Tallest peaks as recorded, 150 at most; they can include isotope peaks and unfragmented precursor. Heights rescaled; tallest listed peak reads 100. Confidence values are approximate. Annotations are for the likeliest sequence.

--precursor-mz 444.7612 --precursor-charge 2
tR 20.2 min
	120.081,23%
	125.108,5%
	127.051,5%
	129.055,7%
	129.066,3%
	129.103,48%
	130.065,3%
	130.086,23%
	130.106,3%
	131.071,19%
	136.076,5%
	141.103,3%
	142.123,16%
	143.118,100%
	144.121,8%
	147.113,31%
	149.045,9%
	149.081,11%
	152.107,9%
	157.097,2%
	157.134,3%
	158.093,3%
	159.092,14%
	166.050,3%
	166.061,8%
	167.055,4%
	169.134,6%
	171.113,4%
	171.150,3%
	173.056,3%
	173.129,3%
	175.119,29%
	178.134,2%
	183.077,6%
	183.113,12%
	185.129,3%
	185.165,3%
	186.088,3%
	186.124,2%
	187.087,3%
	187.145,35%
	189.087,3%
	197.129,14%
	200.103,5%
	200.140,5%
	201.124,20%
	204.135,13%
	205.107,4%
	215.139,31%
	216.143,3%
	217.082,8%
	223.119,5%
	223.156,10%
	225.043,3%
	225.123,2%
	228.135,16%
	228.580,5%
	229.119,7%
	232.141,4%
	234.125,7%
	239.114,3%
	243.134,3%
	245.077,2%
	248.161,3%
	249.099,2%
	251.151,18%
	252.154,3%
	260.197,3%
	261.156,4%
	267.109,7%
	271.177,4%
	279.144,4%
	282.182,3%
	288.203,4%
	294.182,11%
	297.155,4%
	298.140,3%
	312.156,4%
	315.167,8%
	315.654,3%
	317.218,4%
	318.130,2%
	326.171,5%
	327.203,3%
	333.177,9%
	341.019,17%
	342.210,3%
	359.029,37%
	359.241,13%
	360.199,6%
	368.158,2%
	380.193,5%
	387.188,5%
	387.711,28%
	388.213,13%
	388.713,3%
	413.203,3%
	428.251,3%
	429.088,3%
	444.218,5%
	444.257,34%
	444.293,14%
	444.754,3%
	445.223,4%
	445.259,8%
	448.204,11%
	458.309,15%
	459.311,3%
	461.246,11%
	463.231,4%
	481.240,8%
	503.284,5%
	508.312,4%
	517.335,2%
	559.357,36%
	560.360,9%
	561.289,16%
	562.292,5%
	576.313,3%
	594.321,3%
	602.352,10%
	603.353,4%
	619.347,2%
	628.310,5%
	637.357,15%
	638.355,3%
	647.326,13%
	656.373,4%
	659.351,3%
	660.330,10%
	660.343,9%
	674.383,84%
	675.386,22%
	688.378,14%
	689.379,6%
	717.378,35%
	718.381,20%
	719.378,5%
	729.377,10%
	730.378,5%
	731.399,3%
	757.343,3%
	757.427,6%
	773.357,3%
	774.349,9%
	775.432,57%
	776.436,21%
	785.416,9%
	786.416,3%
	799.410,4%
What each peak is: 175.12 is y1, 288.20 is y2, 359.24 is y3, 458.31 is y4, 559.36 is y5, 674.38 is y6, 775.43 is y7, 215.14 is b2, 158.09 is y1-NH3, 271.18 is y2-NH3, 342.21 is y3-NH3, 656.37 is y6-H2O, 757.43 is y7-H2O, 197.13 is b2-H2O, 312.16 is b3-H2O, 413.20 is b4-H2O, 187.15 is a2, 318.13 is TDT internal, 387.19 is DTVA internal, 216.14 is b2 13C, 459.31 is y4 13C, 560.36 is y5 13C, 675.39 is y6 13C, 776.44 is y7 13C
Interpretation: LTDTVAIR (99%)
Modified residues: none
Molecular formula: C38H69N11O13
Monoisotopic mass: 887.5076 Da
Precursor error: +0.2 ppm
Bond coverage: 7 of 7
Protein match: Meiosis regulator and mRNA stability factor 1 (MARF1, Q9Y4F3)
Observed mass: 887.508 Da
Stretches of unproven order: none

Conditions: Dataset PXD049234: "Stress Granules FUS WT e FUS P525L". The sample was obtained from Homo sapiens. Sample details: material: stress granule immunoprecipitate; genotype: FUS wild type; treatment: anti-GFP pull-down (GFP-G3BP1); stress: sodium arsenite 0.5 mM. Digestion protease: trypsin. Which instrument and fragmentation? Orbitrap Exploris 480 and HCD.